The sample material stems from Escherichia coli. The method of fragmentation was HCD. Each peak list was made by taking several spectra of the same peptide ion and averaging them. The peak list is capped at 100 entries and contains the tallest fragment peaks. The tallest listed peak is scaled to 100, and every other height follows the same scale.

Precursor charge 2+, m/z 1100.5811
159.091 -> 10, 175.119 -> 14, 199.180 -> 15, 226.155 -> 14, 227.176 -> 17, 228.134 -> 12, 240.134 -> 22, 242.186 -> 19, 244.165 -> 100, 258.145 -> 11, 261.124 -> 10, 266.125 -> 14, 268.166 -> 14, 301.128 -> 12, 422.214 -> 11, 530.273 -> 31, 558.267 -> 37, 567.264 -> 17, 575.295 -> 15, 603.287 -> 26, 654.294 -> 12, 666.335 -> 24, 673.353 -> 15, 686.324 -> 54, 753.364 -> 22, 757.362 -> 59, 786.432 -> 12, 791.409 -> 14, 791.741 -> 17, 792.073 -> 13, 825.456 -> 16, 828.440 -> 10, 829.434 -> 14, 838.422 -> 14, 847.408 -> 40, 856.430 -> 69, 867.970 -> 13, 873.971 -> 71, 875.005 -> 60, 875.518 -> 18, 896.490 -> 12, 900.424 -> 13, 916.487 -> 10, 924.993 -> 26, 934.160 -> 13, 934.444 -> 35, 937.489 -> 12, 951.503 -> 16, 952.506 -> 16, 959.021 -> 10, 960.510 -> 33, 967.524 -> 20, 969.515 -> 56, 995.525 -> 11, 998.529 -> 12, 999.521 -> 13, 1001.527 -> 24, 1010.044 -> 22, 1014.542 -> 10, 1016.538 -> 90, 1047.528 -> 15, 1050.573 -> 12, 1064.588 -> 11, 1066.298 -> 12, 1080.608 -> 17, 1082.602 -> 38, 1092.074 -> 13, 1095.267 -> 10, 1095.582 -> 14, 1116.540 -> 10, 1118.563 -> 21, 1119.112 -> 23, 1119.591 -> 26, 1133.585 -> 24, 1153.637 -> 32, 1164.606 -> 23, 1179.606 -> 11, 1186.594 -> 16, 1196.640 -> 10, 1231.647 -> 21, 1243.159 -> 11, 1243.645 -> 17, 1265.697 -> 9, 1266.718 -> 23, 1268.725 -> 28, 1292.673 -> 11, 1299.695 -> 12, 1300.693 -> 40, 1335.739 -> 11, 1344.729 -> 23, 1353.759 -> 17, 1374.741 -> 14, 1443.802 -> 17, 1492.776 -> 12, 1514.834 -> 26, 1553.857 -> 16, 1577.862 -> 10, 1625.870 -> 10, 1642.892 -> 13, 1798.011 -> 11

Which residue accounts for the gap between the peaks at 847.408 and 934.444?
Gap: 87.036 | Match: serine (S) | Residue mass: 87.032

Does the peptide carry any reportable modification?
No reportable modification.

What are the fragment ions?
603.287 -> y5; 847.408 -> y7; 934.444 -> y8; 1047.528 -> y9; 1118.563 -> y10; 1231.647 -> y11; 1344.729 -> y12; 1443.802 -> y13; 1514.834 -> y14; 1642.892 -> y15; 258.145 -> b3; 558.267 -> b5; 686.324 -> b6; 757.362 -> b7; 856.430 -> b8; 969.515 -> b9; 1082.602 -> b10; 1153.637 -> b11; 1266.718 -> b12; 1353.759 -> b13; 867.970 -> b16^2; 924.993 -> b17^2; 960.510 -> b18^2; 1010.044 -> b19^2; 1625.870 -> y15-NH3; 240.134 -> b3-H2O; 838.422 -> b8-H2O; 951.503 -> b9-H2O; 1064.588 -> b10-H2O; 1335.739 -> b13-H2O; 1001.527 -> b19-NH3^2; 530.273 -> a5; 828.440 -> a8; 1092.074 -> prec-NH3^2; 199.180 -> IL-CO internal; 227.176 -> IL internal; 266.125 -> HQ internal; 301.128 -> YH internal; 422.214 -> HNAV internal; 567.264 -> PFHNA internal; 666.335 -> PFHNAV internal; 952.506 -> b9-H2O M+1

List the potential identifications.
ASVYHQAVILALSPFHNAVY
Posterior probability: 0.99

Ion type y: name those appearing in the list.
y5, y7, y8, y9, y10, y11, y12, y13, y14 and y15.